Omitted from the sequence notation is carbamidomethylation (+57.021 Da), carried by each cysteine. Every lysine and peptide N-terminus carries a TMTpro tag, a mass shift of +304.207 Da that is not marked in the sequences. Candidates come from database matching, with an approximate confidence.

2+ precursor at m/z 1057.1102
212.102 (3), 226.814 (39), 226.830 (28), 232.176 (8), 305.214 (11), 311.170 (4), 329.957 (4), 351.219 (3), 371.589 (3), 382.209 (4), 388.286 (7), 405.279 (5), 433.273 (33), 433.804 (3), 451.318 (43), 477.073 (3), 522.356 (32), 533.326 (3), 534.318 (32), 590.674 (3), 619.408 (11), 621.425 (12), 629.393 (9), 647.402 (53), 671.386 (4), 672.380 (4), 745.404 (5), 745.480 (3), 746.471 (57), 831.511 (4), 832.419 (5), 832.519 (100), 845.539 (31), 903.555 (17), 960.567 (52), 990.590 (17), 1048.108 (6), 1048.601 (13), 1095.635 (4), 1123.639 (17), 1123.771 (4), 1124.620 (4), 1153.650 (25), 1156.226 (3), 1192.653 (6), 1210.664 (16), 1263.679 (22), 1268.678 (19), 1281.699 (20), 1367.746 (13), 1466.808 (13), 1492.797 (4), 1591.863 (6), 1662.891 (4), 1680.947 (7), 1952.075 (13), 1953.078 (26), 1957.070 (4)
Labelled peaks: y1 451.318, y2 522.356, y3 621.425, y5 832.519, y6 903.555, y7 990.590, y8 1153.650, y9 1268.678, y10 1367.746, y11 1466.808, y13 1680.947, b1 433.273, b2 534.318, b3 647.402, b4 746.471, b5 845.539, b6 960.567, b7 1123.639, b8 1210.664, b9 1281.699, b11 1492.797, b12 1591.863, b13 1662.891, b3-H2O 629.393, b8-H2O 1192.653, b9-H2O 1263.679, a1 405.279, a3 619.408, a7 1095.635, parent-H2O++ 1048.108, parent-NH3++ 1048.601, int PN 212.102, int PNV 311.170, int APNV 382.209, cleaved tag 305.214
Suggested sequence: QTIVVDYSAPNVAK
Confidence: 99%
Elemental formula: C83[13C]14H159N19[15N]4O28
Monoisotopic mass: 2112.2076 Da
Error: -0.8 ppm
Explained intensity: 80%
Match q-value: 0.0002
Measured neutral mass: 2112.206 Da
Stretches of unproven order: P10-N11

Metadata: The proteins underwent trypsin digestion. MS/MS acquired on Orbitrap Fusion Lumos.